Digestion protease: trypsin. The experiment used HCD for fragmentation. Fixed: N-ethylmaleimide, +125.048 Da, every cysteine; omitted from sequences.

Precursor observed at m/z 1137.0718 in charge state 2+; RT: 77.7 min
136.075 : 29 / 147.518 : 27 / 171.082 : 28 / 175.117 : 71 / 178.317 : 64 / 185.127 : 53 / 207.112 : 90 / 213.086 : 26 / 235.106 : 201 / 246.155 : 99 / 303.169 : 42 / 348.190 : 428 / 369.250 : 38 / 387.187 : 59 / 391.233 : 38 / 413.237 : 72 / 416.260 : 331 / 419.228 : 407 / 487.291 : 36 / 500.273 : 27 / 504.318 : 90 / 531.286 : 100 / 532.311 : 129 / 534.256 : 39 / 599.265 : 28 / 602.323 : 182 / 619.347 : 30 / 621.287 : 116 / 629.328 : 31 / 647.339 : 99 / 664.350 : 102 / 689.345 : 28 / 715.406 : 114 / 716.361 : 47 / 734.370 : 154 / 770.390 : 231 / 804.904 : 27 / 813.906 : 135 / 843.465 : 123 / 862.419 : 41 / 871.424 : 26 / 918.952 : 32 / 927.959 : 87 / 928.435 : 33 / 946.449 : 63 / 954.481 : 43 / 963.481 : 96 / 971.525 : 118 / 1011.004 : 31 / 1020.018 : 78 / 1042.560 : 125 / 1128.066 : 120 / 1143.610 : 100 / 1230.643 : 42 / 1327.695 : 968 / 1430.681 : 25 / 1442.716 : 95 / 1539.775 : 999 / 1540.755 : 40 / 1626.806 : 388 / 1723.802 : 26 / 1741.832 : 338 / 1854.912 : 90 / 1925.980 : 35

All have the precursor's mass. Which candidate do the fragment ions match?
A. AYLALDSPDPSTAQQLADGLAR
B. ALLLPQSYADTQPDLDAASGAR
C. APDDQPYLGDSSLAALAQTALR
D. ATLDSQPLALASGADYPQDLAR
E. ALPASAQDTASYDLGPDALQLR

Option A: AYLALDSPDPSTAQQLADGLAR. Ion matches (b and y): 32 for A, 5 for B, 1 for C, 3 for D and 4 for E.

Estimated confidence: confident
Ions assigned:
- y15, 1539.775
- y13, 1327.695
- b3, 348.190
- b4, 419.228
- y16, 1626.806
- y17, 1741.832
- y4, 416.260
- y15++, 770.390
- b2, 235.106
- y6, 602.323
- b7, 734.370
- y16++, 813.906
- b5, 532.311
- y10, 1042.560
- y8, 843.465
- p-H2O++, 1128.066
- y9, 971.525
- y7, 715.406
- y13++, 664.350
- y5, 531.286
- y11, 1143.610
- b6, 647.339
- y2, 246.155
- y19++, 963.481
- y14, 1442.716
- a2, 207.112
- a5, 504.318
- y18, 1854.912
- y18++, 927.959
- y20++, 1020.018
- internal LALD, 413.237
- y1, 175.117
- b9, 946.449
- internal ALDS, 387.187
- internal LA, 185.127
- b7-H2O, 716.361
- y12, 1230.643
- y17-H2O++, 862.419
- a4, 391.233
- b9-H2O, 928.435
- y18-H2O++, 918.952
- b6-H2O, 629.328
- a6, 619.347
- immonium Y, 136.075
- y16-H2O++, 804.904
- y17++, 871.424
- internal PD, 213.086
- b14, 1430.681